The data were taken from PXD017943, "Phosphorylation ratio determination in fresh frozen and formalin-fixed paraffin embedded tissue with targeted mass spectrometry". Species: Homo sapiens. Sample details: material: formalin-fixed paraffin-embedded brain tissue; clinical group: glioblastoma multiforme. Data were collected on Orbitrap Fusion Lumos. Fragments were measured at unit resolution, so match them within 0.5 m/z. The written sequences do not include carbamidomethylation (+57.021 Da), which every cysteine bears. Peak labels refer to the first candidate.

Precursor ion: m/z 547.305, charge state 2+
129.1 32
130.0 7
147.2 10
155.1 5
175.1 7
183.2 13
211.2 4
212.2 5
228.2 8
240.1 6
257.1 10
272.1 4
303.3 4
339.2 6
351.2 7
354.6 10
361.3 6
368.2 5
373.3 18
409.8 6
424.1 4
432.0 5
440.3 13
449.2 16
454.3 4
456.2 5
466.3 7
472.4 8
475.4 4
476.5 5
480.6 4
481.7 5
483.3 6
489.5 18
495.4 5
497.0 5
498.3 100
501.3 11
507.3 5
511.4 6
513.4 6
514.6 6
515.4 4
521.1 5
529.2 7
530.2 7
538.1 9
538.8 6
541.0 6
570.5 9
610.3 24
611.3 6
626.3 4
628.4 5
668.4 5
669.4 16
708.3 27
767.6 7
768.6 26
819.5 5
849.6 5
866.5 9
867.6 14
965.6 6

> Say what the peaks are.
147.2 y1
708.3 y6
866.5 y8
965.6 y9
483.3 y9++
228.2 b2
570.5 b6
129.1 y1-H2O
507.3 y4-NH3
610.3 y6-H3PO4
768.6 y8-H3PO4
867.6 y9-H3PO4
211.2 b2-NH3
368.2 b4-H2O
440.3 b5-NH3
849.6 b9-H3PO4
498.3 prec-H3PO4++
538.1 prec-H2O++
611.3 y6-H3PO4 13C

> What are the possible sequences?
KVASAIS(ph)PIK, high; or KVAS(ph)AISPIK, very low
The doubt is over which residue is modified.

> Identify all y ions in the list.
y1, y6, y8 and y9.